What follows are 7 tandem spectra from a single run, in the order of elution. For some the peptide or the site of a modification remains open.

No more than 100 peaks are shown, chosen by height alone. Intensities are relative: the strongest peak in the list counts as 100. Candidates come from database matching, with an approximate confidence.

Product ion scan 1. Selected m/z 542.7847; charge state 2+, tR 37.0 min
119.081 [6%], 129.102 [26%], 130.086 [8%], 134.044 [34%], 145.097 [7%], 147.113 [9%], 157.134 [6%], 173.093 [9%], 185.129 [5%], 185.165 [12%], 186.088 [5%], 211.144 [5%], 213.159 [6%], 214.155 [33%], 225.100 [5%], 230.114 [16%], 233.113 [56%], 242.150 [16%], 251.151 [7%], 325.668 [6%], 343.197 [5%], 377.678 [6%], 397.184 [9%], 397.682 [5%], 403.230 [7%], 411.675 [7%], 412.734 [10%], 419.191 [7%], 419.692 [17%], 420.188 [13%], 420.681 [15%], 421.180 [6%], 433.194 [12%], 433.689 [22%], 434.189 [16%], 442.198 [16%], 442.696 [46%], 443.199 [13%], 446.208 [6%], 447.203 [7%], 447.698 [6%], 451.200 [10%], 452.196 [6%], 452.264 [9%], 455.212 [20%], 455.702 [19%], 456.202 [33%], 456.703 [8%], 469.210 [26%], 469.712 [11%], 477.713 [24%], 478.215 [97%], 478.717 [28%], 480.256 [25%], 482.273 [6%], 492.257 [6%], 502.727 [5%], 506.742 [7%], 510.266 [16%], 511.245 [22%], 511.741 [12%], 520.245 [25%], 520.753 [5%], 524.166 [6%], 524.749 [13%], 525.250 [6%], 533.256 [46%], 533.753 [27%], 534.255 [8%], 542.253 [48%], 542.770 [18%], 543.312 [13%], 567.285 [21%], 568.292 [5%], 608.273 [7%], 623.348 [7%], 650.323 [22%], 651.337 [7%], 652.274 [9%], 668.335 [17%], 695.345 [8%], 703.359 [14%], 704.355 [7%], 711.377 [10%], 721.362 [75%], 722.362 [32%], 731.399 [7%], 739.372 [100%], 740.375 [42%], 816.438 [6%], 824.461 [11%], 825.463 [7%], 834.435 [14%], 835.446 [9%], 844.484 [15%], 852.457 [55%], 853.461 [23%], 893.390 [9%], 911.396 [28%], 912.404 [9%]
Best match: TQIHSTALVD
Est. probability: 99%
Other candidates: none found
Chemical formula: C46H77N13O17 | Bonds covered: 9 of 9 | Residues whose order the peaks leave open: none
Ion assignments:
y1	134.044
b2	230.114
y2	233.113
b6-H2O 2+	325.668
b3	343.197
int HSTA	397.184
a4	452.264
b4	480.256
y9 2+	492.257
b5	567.285
b5 isotope	568.292
b6-H2O	650.323
b6	668.335
a7	711.377
b7-H2O	721.362
b7-H2O isotope	722.362
b7	739.372
b7 isotope	740.375
a8	824.461
a8 isotope	825.463
b8	852.457
b8 isotope	853.461

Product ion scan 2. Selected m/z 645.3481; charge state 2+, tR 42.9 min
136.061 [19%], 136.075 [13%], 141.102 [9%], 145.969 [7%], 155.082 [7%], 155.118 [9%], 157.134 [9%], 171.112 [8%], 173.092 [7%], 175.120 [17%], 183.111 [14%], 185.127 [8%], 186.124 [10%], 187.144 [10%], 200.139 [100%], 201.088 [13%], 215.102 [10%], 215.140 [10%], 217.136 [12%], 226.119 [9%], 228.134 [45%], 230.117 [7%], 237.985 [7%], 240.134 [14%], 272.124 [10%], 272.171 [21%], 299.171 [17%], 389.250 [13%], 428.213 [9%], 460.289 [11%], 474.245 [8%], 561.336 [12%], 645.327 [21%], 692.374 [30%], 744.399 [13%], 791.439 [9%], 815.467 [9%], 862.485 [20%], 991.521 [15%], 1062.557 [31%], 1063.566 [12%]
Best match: NIAEAVMTAK(cam)GK
Est. probability: 70%
Other candidates: NIAEAVMTAKGK(cam), probability 5%
Too few site-determining ions to place the modification firmly.
Ion assignments under the best match:
int TA-H2O	155.082
int IA-CO	157.134
int AV	171.112
int TA	173.092
int IA	185.127
y2-H2O	186.124
a2	200.139
int AE	201.088
b2	228.134
int AEA	272.124
b3	299.171
y3	389.250
b4	428.213
y4	460.289
y5	561.336
y6	692.374
y7	791.439
y8	862.485
y9	991.521
y10	1062.557
y10 isotope	1063.566

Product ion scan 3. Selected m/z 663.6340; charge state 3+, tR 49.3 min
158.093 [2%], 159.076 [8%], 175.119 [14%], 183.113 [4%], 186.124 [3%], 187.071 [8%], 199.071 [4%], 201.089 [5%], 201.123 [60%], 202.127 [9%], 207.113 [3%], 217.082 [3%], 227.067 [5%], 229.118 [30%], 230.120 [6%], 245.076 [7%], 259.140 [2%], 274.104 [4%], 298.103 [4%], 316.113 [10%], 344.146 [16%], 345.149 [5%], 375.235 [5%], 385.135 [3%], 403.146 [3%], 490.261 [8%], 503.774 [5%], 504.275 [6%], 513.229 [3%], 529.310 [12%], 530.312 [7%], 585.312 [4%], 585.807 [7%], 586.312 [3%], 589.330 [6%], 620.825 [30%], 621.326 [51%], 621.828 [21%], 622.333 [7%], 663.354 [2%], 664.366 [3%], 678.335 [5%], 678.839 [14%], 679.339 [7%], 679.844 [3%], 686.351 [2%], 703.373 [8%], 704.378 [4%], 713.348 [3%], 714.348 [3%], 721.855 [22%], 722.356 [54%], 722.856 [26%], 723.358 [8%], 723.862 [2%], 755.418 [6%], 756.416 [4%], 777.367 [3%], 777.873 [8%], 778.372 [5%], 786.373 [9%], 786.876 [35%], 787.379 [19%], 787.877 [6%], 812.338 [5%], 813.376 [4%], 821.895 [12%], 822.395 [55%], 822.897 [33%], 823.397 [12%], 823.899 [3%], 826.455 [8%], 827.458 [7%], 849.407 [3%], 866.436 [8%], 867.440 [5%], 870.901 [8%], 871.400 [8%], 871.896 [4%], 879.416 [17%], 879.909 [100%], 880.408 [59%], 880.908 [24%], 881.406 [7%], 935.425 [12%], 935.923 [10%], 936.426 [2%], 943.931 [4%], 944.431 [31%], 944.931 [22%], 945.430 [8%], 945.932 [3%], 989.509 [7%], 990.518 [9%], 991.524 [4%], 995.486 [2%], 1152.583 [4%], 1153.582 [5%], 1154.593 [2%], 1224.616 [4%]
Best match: EDGKTPSDYEYNVDVTR at M+1
Est. probability: 90%
Other candidates: none found
Chemical formula: C84H126N22O34 | Bonds covered: 8 of 16 | Residues whose order the peaks leave open: E1-D2, G3-Y9, V15-T16
Ion assignments:
y1-NH3	158.093
y1	175.119
a2	217.082
b2-H2O	227.067
b2	245.076
y2-NH3	259.140
a3	274.104
y3	375.235
y4	490.261
b5-H2O	513.229
y5	589.330
y6-NH3	686.351
y6	703.373
y6 isotope	704.378
b8-H2O	812.338
y7-NH3	849.407
y7	866.436
y7 isotope	867.440
y8	995.486

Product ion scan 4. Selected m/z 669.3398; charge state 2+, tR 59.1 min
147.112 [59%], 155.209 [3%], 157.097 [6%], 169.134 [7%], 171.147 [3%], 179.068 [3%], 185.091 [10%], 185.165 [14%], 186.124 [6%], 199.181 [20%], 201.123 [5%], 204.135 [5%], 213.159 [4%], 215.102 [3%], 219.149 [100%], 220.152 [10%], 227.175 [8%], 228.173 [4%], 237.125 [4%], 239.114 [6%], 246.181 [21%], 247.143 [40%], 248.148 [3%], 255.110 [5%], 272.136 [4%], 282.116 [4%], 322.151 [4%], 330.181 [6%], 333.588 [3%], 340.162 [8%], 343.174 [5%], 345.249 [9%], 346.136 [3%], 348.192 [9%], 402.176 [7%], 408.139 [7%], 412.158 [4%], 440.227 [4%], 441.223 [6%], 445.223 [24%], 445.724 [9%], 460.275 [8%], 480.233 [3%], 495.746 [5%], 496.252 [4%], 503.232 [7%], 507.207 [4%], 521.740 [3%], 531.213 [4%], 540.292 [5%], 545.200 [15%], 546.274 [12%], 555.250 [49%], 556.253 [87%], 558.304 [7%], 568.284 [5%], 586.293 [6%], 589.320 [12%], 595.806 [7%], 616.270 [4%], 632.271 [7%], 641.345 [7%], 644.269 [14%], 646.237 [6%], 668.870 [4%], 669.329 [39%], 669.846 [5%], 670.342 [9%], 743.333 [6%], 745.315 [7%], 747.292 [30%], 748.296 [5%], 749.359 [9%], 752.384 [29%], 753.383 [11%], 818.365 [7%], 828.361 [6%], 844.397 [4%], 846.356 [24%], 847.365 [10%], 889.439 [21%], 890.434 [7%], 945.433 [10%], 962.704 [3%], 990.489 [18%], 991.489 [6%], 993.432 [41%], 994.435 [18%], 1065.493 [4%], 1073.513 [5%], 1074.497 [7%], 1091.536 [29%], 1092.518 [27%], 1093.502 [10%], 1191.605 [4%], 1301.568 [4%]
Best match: FVTTHYEDVVK
Est. probability: 99%
Other candidates: none found
Chemical formula: C62H92N14O19 | Bonds covered: 10 of 10 | Residues whose order the peaks leave open: none
Ion assignments:
y1	147.112
int VT	201.123
int DV	215.102
a2	219.149
a2 isotope	220.152
int TH	239.114
y2	246.181
b2	247.143
b2 isotope	248.148
int TTH-H2O	322.151
b3-H2O	330.181
int TTH	340.162
y3	345.249
b3	348.192
int THY	402.176
int YED	408.139
y7 2+	445.223
y7 2+ isotope	445.724
y4	460.275
y8 2+	495.746
y8 2+ isotope	496.252
int YEDV	507.207
int HYED	545.200
y9 2+	546.274
a5	558.304
b5-H2O	568.284
b5	586.293
y5	589.320
y10 2+	595.806
b6	749.359
y6	752.384
y6 isotope	753.383
y7	889.439
y8	990.489
y8 isotope	991.489
b8	993.432
b8 isotope	994.435
y9-H2O	1073.513
b9-H2O	1074.497
y9	1091.536

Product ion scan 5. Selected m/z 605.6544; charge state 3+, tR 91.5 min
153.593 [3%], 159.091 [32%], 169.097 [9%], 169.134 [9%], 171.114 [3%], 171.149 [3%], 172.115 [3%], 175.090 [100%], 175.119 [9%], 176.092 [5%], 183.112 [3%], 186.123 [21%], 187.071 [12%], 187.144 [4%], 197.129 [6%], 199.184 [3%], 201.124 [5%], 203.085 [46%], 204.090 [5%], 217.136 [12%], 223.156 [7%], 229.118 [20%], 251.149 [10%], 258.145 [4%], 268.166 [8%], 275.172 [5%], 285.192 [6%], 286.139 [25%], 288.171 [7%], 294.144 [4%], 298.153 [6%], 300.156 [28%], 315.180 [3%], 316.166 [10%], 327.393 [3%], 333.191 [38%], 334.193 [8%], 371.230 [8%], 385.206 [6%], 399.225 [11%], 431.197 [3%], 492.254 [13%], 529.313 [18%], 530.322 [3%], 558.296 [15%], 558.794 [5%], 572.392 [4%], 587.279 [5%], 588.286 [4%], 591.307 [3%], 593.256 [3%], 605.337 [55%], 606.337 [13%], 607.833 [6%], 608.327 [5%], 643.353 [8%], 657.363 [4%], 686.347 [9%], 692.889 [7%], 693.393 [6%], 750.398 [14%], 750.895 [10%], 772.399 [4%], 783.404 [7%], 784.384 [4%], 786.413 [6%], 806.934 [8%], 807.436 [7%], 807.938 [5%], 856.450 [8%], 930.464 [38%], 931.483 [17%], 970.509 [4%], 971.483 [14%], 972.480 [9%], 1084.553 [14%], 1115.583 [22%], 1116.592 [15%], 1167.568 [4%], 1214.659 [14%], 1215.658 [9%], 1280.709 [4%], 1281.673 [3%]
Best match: AMIDAVVK(cam)GTENPVWK
Est. probability: 75%
Other candidates: none found
Ion assignments:
immonium W	159.091
int PV-CO	169.134
int AV	171.114
a2	175.090
a2 isotope	176.092
int DA	187.071
int PV	197.129
int ID-CO	201.124
b2	203.085
b2 isotope	204.090
int ID	229.118
int VK(cam)	285.192
int DAV	286.139
a3	288.171
b3-H2O	298.153
int IDA	300.156
y2-H2O	315.180
b3	316.166
y2	333.191
y2 isotope	334.193
int DAVV	385.206
int IDAV	399.225
b4	431.197
y4	529.313
y9 2+	558.296
y9 2+ isotope	558.794
y10 2+	607.833
y5	643.353
y11 2+	657.363
y12 2+	692.889
y12 2+ isotope	693.393
y13 2+	750.398
y13 2+ isotope	750.895
y6	772.399
y14 2+	806.934
y14 2+ isotope	807.436
y14 2+ 2nd isotope	807.938
y8	930.464
y9	1115.583
y9 isotope	1116.592
y10	1214.659
y10 isotope	1215.658

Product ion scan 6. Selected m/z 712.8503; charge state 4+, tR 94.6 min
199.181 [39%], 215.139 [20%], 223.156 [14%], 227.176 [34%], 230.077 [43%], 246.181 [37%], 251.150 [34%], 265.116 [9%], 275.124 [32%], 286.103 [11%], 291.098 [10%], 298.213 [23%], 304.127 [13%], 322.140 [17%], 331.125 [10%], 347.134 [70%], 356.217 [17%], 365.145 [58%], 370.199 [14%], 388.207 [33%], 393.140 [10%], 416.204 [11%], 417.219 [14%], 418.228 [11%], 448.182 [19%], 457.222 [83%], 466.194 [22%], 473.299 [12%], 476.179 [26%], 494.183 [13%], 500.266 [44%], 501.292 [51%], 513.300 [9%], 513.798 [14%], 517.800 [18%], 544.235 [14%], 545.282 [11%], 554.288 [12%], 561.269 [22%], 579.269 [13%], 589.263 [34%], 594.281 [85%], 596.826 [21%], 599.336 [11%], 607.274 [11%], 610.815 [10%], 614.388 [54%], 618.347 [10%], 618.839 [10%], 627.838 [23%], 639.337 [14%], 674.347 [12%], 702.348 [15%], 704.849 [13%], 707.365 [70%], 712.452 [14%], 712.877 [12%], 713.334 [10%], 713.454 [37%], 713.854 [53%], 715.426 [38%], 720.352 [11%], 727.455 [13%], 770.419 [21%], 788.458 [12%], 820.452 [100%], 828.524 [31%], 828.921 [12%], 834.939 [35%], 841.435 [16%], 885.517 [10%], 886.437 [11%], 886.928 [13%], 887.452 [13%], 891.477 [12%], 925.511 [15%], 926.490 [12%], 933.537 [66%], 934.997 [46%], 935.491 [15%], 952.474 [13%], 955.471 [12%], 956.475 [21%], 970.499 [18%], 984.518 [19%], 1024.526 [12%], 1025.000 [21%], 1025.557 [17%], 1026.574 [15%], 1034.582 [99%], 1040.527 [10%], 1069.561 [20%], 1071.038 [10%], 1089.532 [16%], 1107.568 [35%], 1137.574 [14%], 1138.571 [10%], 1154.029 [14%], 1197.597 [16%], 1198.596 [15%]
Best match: ALLASSEEFEN(deam)ASHHLADHGITVGDVK
Est. probability: 85%
Other candidates: none found
Chemical formula: C123H190N34O44 | Bonds covered: 10 of 26 | Residues whose order the peaks leave open: A1-L3, A4-E10, A12-S13, H14-A17, G20-I21, T22-V23, G24-D25, V26-K27
Ion assignments:
y2	246.181
b3	298.213
y4	418.228
y14 3+	500.266
y6	618.347
y8	788.458
y16 2+	828.921
y17 2+	886.437
y9	925.511
y10	1040.527

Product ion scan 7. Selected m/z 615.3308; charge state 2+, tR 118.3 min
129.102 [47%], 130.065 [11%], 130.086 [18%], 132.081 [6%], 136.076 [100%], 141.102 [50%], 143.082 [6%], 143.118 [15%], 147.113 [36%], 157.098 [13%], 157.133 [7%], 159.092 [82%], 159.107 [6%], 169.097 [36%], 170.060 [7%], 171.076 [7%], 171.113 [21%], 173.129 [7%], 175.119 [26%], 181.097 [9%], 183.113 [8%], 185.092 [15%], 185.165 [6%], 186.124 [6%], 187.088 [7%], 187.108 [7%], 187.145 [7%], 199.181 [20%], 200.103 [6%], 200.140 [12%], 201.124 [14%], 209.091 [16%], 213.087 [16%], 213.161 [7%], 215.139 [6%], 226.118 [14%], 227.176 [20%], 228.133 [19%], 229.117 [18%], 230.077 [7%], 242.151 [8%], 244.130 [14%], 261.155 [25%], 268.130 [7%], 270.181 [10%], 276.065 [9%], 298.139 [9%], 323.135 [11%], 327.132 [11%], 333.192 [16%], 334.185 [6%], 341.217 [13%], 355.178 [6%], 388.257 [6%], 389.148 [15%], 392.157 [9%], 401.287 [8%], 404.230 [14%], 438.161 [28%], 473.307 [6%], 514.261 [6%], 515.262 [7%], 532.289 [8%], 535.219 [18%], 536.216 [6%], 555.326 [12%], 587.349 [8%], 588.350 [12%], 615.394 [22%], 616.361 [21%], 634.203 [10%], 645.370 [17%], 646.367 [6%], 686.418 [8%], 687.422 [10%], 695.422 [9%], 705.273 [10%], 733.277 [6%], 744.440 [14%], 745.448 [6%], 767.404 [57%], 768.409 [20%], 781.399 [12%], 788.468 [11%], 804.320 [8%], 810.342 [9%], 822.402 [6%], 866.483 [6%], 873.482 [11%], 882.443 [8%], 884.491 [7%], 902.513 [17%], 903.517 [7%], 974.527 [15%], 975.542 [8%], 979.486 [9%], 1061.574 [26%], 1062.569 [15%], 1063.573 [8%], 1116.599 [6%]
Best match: APSTEVLQAWK
Est. probability: 99%
Other candidates: none found
Chemical formula: C56H88N14O17 | Bonds covered: 9 of 10 | Residues whose order the peaks leave open: A1-P2
Ion assignments:
y1-H2O	129.102
y1-NH3	130.086
a2	141.102
y1	147.113
immonium W	159.092
b2	169.097
a3	228.133
y2	333.192
int VLQ	341.217
y3	404.230
y4-NH3	515.262
y4	532.289
y5	645.370
y6	744.440
y6 isotope	745.448
y7	873.482
y8	974.527
y9	1061.574
y9 isotope	1062.569
y9 2nd isotope	1063.573

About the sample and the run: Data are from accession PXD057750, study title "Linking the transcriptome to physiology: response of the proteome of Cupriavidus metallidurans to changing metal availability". The material is from Cupriavidus metallidurans CH34. The sample: medium: Tris-buffered mineral salt medium with sodium gluconate. The proteins were cleaved with trypsin. Mass spectrometer Orbitrap Exploris 480, fragmentation HCD.